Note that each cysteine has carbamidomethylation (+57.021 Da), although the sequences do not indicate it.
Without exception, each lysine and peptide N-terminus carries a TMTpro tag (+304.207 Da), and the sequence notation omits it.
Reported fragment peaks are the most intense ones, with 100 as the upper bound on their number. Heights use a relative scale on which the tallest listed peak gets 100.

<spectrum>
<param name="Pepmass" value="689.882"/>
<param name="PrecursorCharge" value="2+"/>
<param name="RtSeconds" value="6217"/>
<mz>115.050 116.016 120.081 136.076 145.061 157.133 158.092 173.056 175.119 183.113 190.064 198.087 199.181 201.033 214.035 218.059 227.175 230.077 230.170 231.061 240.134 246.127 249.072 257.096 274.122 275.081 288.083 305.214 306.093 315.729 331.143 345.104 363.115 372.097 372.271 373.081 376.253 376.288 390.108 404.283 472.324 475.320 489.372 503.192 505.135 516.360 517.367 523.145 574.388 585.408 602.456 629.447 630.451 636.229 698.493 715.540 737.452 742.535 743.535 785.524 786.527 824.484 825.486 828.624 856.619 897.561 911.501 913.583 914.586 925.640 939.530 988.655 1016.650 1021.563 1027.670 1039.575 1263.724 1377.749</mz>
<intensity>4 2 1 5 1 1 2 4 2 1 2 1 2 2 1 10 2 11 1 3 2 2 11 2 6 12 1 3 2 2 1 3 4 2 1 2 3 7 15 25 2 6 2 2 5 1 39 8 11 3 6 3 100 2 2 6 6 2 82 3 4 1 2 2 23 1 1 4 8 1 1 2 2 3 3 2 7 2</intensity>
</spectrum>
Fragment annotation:
- y2+ +DD, 249.072
- y3+ +G, 306.093
- y4+ +G, 363.115
- y5+ +C, 523.145
- y6+ +L, 636.229
- b1+ +V, 404.283
- b2+ +L, 517.367
- b3+ +L, 630.451
- b4+ +I, 743.535
- b5+ +L, 856.619
- b6+ +C, 1016.650
- y2-H2O+, 231.061
- y3-H2O+, 288.083
- y4-H2O+, 345.104
- y5-H2O+, 505.135
- a1+, 376.288
- a2+, 489.372
- a3+, 602.456
- a4+, 715.540
- a5+, 828.624
- a6+, 988.655
- GG internal, 115.050
- GD-CO internal, 145.061
- GD internal, 173.056
- CG-CO internal, 190.064
- LL-CO internal, 199.181
- CG internal, 218.059
- LL internal, 227.175
- GGD internal, 230.077
- LC-CO internal, 246.127
- LC internal, 274.122
- CGG internal, 275.081
- LCG internal, 331.143
- CGGD internal, 390.108
- intact tag, 305.214
Candidate sequences:
1. VLLILCGGDD	99%
Mods: only the fixed ones
Molecular formula: C54[13C]7H104N12[15N]2O19S
Calculated mass: 1377.7498 Da
Bonds covered: 8 of 9
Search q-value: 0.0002
Protein: Annexin A4 (Anxa4, P55260)
Order taken from the database: none

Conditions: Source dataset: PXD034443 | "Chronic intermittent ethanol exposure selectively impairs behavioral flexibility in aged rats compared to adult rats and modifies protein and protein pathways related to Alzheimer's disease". The sample was sourced from Rattus norvegicus. The sample: material: hippocampus; time: young adult (8 weeks old at start); tmt mix: ethanol gavage and water gavage rats; fraction: 13. Proteins were digested with trypsin. Analysis was carried out on Q Exactive HF.